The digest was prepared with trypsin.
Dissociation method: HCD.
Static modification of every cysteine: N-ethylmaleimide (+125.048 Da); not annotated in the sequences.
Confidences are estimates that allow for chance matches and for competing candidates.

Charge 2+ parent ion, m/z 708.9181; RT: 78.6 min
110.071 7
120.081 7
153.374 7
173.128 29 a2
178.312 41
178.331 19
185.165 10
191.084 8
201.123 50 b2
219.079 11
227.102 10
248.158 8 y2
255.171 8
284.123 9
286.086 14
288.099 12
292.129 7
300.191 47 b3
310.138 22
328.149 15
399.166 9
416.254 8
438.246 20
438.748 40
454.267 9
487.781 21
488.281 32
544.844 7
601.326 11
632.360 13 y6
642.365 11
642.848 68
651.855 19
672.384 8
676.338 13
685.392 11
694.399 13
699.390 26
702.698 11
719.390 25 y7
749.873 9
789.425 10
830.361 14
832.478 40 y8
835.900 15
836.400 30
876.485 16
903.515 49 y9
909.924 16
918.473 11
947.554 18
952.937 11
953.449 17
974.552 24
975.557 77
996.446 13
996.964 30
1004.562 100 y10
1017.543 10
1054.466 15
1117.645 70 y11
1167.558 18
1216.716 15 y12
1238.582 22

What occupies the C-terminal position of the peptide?
It is lysine (K).

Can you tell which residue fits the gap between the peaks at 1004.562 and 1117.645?
The difference is 113.083, which corresponds to leucine or isoleucine (L/I), residue mass 113.084.

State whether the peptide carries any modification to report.
No, none to report.

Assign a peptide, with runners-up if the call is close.
1. SLVITAISEAALTK	confident

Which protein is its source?
BY PROTMAP: gi|472587272|gb|EMS24771.1| translation initiation factor eIF-4F [Rhodosporidium toruloides NP11] gi|647401199|emb|CDR47281.1| RHTO0S14e01486g1_1 [Rhodosporidium toruloides] (FGENESH: predicted gene_2.561, A0A0K3CEB0, Rhodotorula toruloides), residues 1632 to 1645 (other genes whose proteins hold it: 1).

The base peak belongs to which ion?
The peak at m/z 1004.562 comes from y10, that is, the last 10 residues (TAISEAALTK), charge 1+.

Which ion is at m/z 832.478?
The ion observed at m/z 832.478 is y8. It represents the last 8 residues (ISEAALTK), charge 1+.